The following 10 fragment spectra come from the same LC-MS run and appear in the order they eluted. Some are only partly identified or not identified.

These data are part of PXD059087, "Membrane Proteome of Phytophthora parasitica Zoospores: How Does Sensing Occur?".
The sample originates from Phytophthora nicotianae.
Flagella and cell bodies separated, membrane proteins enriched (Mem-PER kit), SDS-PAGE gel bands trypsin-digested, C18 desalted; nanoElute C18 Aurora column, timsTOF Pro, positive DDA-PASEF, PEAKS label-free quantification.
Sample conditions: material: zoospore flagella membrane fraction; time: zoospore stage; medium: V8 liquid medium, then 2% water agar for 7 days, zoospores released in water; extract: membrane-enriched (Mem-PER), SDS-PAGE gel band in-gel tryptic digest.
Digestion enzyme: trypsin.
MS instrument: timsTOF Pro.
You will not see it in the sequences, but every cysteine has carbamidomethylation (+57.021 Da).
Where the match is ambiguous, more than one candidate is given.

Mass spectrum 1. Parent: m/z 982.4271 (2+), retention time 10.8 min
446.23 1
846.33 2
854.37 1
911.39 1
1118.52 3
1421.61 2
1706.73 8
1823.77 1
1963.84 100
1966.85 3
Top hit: not identified

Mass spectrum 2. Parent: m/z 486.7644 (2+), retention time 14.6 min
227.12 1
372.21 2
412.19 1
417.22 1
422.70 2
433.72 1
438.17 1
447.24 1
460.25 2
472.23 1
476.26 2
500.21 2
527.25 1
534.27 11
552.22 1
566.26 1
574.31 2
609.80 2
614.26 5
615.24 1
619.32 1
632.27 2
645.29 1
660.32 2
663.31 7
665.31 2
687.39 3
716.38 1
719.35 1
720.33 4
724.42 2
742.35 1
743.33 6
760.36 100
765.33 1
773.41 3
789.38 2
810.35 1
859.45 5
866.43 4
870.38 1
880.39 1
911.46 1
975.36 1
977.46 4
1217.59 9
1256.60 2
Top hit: IVPESWNK 95%
Formula: C45H69N11O13
Intensity explained: 64%
Bonds covered: 5 of 7
Order not shown by the fragments: W6-K8
Matched peaks:
227.12 1 unknown
372.21 2 unknown
412.19 1 unknown
417.22 1 unknown
422.70 2 unknown
433.72 1 unknown
438.17 1 unknown
447.24 1 y3+
460.25 2 unknown
472.23 1 unknown
476.26 2 unknown
500.21 2 unknown
527.25 1 unknown
534.27 11 y4+
552.22 1 unknown
566.26 1 unknown
574.31 2 unknown
609.80 2 unknown
614.26 5 int. PESWN
615.24 1 unknown
619.32 1 unknown
632.27 2 unknown
645.29 1 y5-H2O+
660.32 2 unknown
663.31 7 y5+
665.31 2 unknown
687.39 3 unknown
716.38 1 unknown
719.35 1 unknown
720.33 4 unknown
724.42 2 unknown
742.35 1 y6-H2O+
743.33 6 y6-NH3+
760.36 100 y6+
765.33 1 unknown
773.41 3 unknown
789.38 2 unknown
810.35 1 unknown
859.45 5 y7+
866.43 4 unknown
870.38 1 unknown
880.39 1 unknown
911.46 1 unknown
975.36 1 unknown
977.46 4 unknown
1217.59 9 unknown
1256.60 2 unknown

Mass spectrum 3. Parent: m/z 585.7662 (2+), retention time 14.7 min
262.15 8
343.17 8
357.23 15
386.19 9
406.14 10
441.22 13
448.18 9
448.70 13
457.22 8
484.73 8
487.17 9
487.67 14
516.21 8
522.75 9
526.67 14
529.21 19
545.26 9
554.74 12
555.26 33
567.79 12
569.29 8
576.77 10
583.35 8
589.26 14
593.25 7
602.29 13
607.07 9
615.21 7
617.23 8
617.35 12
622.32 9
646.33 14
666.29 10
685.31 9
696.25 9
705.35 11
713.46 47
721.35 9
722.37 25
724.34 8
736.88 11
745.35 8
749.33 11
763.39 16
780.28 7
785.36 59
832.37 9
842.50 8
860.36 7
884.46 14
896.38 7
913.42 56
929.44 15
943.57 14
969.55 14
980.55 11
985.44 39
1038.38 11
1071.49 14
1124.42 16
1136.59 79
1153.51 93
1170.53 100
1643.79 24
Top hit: WAQTEFGGM(+15.99)K 50%
Matched peaks:
262.15 8 unknown
343.17 8 unknown
357.23 15 unknown
386.19 9 b3+
406.14 10 unknown
441.22 13 unknown
448.18 9 unknown
448.70 13 y8-NH3++
457.22 8 unknown
484.73 8 unknown
487.17 9 unknown
487.67 14 unknown
516.21 8 unknown
522.75 9 unknown
526.67 14 unknown
529.21 19 unknown
545.26 9 unknown
554.74 12 unknown
555.26 33 y5+
567.79 12 unknown
569.29 8 unknown
576.77 10 precursor-H2O++
583.35 8 unknown
589.26 14 unknown
593.25 7 unknown
602.29 13 unknown
607.07 9 unknown
615.21 7 unknown
617.23 8 unknown
617.35 12 unknown
622.32 9 unknown
646.33 14 unknown
666.29 10 y6-H2O+
685.31 9 unknown
696.25 9 unknown
705.35 11 unknown
713.46 47 unknown
721.35 9 y7-CH4SO+
722.37 25 unknown
724.34 8 unknown
736.88 11 unknown
745.35 8 unknown
749.33 11 unknown
763.39 16 unknown
780.28 7 unknown
785.36 59 y7+
832.37 9 unknown
842.50 8 unknown
860.36 7 b8-NH3+
884.46 14 unknown
896.38 7 y8-NH3+
913.42 56 y8+
929.44 15 unknown
943.57 14 unknown
969.55 14 unknown
980.55 11 unknown
985.44 39 unknown
1038.38 11 unknown
1071.49 14 unknown
1124.42 16 unknown
1136.59 79 unknown
1153.51 93 unknown
1170.53 100 precursor+
1643.79 24 unknown

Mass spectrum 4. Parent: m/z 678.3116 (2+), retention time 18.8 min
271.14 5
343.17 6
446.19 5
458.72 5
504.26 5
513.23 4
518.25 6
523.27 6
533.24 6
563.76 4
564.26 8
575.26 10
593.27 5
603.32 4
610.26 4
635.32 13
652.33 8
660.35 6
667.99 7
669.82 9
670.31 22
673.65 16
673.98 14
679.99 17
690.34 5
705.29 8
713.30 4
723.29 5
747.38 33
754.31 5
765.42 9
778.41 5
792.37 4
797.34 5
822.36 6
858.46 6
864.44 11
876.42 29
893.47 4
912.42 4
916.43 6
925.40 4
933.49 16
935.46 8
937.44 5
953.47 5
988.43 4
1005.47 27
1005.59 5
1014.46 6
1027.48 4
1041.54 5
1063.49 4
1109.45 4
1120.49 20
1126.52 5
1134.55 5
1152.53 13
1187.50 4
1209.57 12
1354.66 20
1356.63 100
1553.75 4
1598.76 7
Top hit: no peptide assigned

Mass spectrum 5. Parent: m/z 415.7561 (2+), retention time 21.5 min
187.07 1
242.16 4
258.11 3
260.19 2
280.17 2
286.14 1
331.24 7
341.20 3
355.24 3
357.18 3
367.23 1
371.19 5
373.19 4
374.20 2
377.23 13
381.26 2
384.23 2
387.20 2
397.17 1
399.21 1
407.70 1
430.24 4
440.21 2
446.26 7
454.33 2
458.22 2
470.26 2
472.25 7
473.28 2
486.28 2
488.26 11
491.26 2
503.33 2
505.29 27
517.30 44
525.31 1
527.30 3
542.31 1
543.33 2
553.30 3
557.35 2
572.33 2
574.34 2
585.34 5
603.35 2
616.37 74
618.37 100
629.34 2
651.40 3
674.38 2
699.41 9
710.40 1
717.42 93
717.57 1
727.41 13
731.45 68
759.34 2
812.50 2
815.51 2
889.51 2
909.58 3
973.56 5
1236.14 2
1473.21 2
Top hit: LTVADALK 98%
Formula: C37H67N9O12
Intensity explained: 43%
Bonds covered: 6 of 7
Order not shown by the fragments: L7-K8
Matched peaks:
187.07 1 unknown
242.16 4 unknown
258.11 3 int. ADA
260.19 2 y2+
280.17 2 unknown
286.14 1 int. VAD
331.24 7 y3+
341.20 3 unknown
355.24 3 unknown
357.18 3 int. VADA
367.23 1 b4-H2O+
371.19 5 int. ADAL
373.19 4 unknown
374.20 2 unknown
377.23 13 unknown
381.26 2 unknown
384.23 2 unknown
387.20 2 unknown
397.17 1 unknown
399.21 1 unknown
407.70 1 unknown
430.24 4 unknown
440.21 2 unknown
446.26 7 y4+
454.33 2 unknown
458.22 2 unknown
470.26 2 unknown
472.25 7 unknown
473.28 2 unknown
486.28 2 unknown
488.26 11 unknown
491.26 2 unknown
503.33 2 unknown
505.29 27 unknown
517.30 44 y5+
525.31 1 unknown
527.30 3 unknown
542.31 1 unknown
543.33 2 unknown
553.30 3 b6-H2O+
557.35 2 unknown
572.33 2 unknown
574.34 2 unknown
585.34 5 unknown
603.35 2 unknown
616.37 74 y6+
618.37 100 unknown
629.34 2 unknown
651.40 3 unknown
674.38 2 unknown
699.41 9 y7-H2O+
710.40 1 unknown
717.42 93 y7+
717.57 1 unknown
727.41 13 unknown
731.45 68 unknown
759.34 2 unknown
812.50 2 unknown
815.51 2 unknown
889.51 2 unknown
909.58 3 unknown
973.56 5 unknown
1236.14 2 unknown
1473.21 2 unknown

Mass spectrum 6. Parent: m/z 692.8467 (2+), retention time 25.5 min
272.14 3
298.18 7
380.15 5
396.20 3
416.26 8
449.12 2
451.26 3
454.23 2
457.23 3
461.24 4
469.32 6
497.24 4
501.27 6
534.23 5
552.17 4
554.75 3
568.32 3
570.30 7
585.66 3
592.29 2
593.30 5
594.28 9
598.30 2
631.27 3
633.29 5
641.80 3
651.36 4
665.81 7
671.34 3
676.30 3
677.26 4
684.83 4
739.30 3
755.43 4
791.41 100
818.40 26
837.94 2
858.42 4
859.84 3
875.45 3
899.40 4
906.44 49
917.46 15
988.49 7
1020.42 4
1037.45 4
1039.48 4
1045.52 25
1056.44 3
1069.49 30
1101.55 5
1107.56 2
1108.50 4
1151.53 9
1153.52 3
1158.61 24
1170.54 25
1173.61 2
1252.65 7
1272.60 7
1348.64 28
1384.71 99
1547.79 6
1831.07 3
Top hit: LTTYDPYDGALR 90%
Formula: C62H93N15O21
Intensity explained: 37%
Bonds covered: 5 of 11
Order not shown by the fragments: L1-T2, P6-D8, G9-R12
Matched peaks:
272.14 3 unknown
298.18 7 b3-H2O+
380.15 5 unknown
396.20 3 y7++
416.26 8 y4+
449.12 2 unknown
451.26 3 unknown
454.23 2 unknown
457.23 3 unknown
461.24 4 b4-H2O+
469.32 6 unknown
497.24 4 unknown
501.27 6 unknown
534.23 5 unknown
552.17 4 unknown
554.75 3 unknown
568.32 3 unknown
570.30 7 unknown
585.66 3 unknown
592.29 2 unknown
593.30 5 unknown
594.28 9 b5+
598.30 2 unknown
631.27 3 unknown
633.29 5 unknown
641.80 3 unknown
651.36 4 unknown
665.81 7 unknown
671.34 3 unknown
676.30 3 unknown
677.26 4 unknown
684.83 4 unknown
739.30 3 unknown
755.43 4 unknown
791.41 100 y7+
818.40 26 unknown
837.94 2 unknown
858.42 4 unknown
859.84 3 unknown
875.45 3 unknown
899.40 4 unknown
906.44 49 y8+
917.46 15 unknown
988.49 7 unknown
1020.42 4 unknown
1037.45 4 unknown
1039.48 4 unknown
1045.52 25 unknown
1056.44 3 unknown
1069.49 30 y9+
1101.55 5 unknown
1107.56 2 unknown
1108.50 4 unknown
1151.53 9 unknown
1153.52 3 y10-NH3+
1158.61 24 unknown
1170.54 25 y10+
1173.61 2 unknown
1252.65 7 unknown
1272.60 7 unknown
1348.64 28 unknown
1384.71 99 unknown
1547.79 6 unknown
1831.07 3 unknown

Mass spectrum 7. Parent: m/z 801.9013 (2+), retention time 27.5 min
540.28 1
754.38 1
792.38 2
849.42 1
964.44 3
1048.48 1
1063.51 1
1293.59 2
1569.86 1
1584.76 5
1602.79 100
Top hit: no reliable match

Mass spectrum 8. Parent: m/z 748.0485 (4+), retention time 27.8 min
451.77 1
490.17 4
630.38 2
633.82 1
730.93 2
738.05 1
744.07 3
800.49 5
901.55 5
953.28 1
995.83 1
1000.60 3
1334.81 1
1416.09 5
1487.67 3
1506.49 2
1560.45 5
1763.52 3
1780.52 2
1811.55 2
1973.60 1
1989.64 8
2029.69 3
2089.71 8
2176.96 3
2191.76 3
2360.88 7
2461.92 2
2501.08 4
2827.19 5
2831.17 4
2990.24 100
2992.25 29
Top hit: no reliable match

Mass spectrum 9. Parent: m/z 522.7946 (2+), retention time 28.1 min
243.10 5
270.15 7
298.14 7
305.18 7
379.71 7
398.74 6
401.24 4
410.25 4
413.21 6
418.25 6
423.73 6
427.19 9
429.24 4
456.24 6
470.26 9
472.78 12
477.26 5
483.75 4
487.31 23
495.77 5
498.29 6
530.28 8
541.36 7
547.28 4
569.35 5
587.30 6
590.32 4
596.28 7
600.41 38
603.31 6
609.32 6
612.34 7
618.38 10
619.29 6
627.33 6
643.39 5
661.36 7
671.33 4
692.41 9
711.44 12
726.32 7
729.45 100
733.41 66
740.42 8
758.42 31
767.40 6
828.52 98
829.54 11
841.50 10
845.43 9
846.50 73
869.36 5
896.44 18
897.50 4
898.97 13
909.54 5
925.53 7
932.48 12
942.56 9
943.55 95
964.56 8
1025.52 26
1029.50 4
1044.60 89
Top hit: TPIDSLITGK 65%
Matched peaks:
243.10 5 unknown
270.15 7 unknown
298.14 7 unknown
305.18 7 y3+
379.71 7 unknown
398.74 6 unknown
401.24 4 y4-NH3+
410.25 4 unknown
413.21 6 unknown
418.25 6 unknown
423.73 6 unknown
427.19 9 unknown
429.24 4 unknown
456.24 6 unknown
470.26 9 unknown
472.78 12 unknown
477.26 5 unknown
483.75 4 unknown
487.31 23 unknown
495.77 5 unknown
498.29 6 unknown
530.28 8 unknown
541.36 7 unknown
547.28 4 unknown
569.35 5 unknown
587.30 6 unknown
590.32 4 unknown
596.28 7 unknown
600.41 38 unknown
603.31 6 unknown
609.32 6 b6-H2O+
612.34 7 unknown
618.38 10 y6+
619.29 6 unknown
627.33 6 b6+
643.39 5 unknown
661.36 7 unknown
671.33 4 unknown
692.41 9 unknown
711.44 12 unknown
726.32 7 unknown
729.45 100 unknown
733.41 66 y7+
740.42 8 b7+
758.42 31 unknown
767.40 6 unknown
828.52 98 unknown
829.54 11 unknown
841.50 10 unknown
845.43 9 unknown
846.50 73 y8+
869.36 5 unknown
896.44 18 unknown
897.50 4 unknown
898.97 13 unknown
909.54 5 unknown
925.53 7 y9-H2O+
932.48 12 unknown
942.56 9 unknown
943.55 95 y9+
964.56 8 unknown
1025.52 26 unknown
1029.50 4 unknown
1044.60 89 precursor+
Further peaks fit a co-eluting peptide: TNVEINILK/2 at m/z 522.31, with y5+ at 600.41; y6+ at 729.45; y7+ at 828.52; b8+ at 897.50; y8+ at 942.56

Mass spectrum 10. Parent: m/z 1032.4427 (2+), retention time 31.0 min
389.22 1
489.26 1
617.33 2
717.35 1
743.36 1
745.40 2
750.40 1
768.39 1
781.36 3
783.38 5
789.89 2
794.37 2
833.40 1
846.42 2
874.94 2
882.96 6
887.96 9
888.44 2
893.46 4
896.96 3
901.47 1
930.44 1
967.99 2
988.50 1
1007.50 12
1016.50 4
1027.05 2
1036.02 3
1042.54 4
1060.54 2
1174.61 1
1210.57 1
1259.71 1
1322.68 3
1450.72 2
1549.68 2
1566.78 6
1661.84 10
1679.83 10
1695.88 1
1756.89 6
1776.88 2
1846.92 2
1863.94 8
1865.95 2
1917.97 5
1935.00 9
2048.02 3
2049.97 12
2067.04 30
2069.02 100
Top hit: not identified